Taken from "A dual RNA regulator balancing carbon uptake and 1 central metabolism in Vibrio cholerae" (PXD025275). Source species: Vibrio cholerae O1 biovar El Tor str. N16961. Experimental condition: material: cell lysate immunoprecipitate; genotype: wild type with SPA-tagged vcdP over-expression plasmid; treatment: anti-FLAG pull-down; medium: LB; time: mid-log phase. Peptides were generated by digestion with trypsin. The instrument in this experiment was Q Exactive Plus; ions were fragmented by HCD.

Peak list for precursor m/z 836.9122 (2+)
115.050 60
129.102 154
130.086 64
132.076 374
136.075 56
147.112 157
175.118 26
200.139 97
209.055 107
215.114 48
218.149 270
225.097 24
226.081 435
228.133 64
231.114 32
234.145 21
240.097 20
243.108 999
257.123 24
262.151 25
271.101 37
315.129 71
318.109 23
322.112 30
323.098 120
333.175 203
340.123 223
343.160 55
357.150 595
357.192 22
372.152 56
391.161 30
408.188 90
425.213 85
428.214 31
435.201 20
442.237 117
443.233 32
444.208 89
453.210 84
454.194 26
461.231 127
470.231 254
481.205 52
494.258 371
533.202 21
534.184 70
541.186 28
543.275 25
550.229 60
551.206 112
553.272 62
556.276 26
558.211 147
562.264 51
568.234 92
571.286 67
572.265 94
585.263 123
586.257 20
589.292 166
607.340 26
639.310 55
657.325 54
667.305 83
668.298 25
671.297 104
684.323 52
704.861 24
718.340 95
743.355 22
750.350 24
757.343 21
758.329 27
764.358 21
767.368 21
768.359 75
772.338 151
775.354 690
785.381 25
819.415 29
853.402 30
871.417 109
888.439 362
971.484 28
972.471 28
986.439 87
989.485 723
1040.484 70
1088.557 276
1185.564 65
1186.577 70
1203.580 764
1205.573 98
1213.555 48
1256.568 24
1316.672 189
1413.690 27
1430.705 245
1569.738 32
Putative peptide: NQNIDVTLGEQQN(deam)AK
Confidence in the match: very strong
Other possibilities: none
Formula: C68H113N21O28; Calculated monoisotopic mass: 1671.8064 Da; Taxon: Vibrio cholerae; Neutral mass: 1671.810 Da
Fragment ions:
* 147.112 = y1
* 218.149 = y2
* 333.175 = y3
* 461.231 = y4
* 589.292 = y5
* 718.340 = y6
* 775.354 = y7
* 888.439 = y8
* 989.485 = y9
* 1088.557 = y10
* 1203.580 = y11
* 1316.672 = y12
* 1430.705 = y13
* 243.108 = b2
* 357.150 = b3
* 470.231 = b4
* 585.263 = b5
* 684.323 = b6
* 785.381 = b7
* 129.102 = y1-H2O
* 130.086 = y1-NH3
* 200.139 = y2-H2O
* 444.208 = y4-NH3
* 572.265 = y5-NH3
* 757.343 = y7-H2O
* 758.329 = y7-NH3
* 871.417 = y8-NH3
* 1185.564 = y11-H2O
* 1413.690 = y13-NH3
* 225.097 = b2-H2O
* 226.081 = b2-NH3
* 340.123 = b3-NH3
* 453.210 = b4-NH3
* 568.234 = b5-NH3
* 667.305 = b6-NH3
* 767.368 = b7-H2O
* 215.114 = a2
* 442.237 = a4
* 228.133 = internal NI
* 257.123 = internal QQ
* 315.129 = internal GEQ
* 343.160 = internal NID
* 372.152 = internal QQN(deam)
* 428.214 = internal LGEQ
* 1186.577 = y11-H2O iso1